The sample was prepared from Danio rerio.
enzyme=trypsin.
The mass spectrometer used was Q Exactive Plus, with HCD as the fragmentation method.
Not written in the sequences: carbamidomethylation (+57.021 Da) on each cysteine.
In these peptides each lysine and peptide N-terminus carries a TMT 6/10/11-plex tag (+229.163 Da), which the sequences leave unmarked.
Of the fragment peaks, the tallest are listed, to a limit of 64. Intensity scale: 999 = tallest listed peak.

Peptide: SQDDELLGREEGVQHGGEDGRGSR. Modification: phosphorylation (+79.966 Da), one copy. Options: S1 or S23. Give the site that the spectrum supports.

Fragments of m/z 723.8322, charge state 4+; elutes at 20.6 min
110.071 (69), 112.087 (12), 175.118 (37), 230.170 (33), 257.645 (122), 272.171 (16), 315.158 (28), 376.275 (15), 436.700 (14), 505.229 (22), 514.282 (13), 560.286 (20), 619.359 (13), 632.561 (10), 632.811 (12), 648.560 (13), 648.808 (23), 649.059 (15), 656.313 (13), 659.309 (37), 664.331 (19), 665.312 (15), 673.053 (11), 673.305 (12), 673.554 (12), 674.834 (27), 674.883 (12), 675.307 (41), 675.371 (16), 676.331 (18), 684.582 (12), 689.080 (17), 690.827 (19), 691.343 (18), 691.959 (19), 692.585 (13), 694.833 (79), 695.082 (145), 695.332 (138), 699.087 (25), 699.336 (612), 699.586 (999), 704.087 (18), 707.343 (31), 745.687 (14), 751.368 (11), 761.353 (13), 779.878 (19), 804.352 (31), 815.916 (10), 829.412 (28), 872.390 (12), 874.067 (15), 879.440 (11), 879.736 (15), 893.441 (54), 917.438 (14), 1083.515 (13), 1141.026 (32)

Localized to S23: SQDDELLGREEGVQHGGEDGRGS[+79.9663]R. Modification at S23 explains b4+ at 675.307, b14++ at 893.441 and b19++ at 1141.026; modification at S1 does not.

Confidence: confident
Labelled peaks: 110.071 immonium H | 112.087 immonium R-NH3 | 175.118 y1+ | 230.170 whole tag | 257.645 y5-H3PO4++ | 315.158 y6-H3PO4++ | 436.700 y9-H3PO4++ | 505.229 y10-H3PO4++ | 514.282 y5-H3PO4+ | 560.286 b3+ | 675.307 b4+ | 699.336 precursor-H3PO4++++ | 699.586 precursor-H3PO4++++ isotope | 751.368 b11++ | 779.878 b12++ | 804.352 b5+ | 829.412 b13++ | 872.390 y9-H3PO4+ | 893.441 b14++ | 917.438 b6+ | 1083.515 b18++ | 1141.026 b19++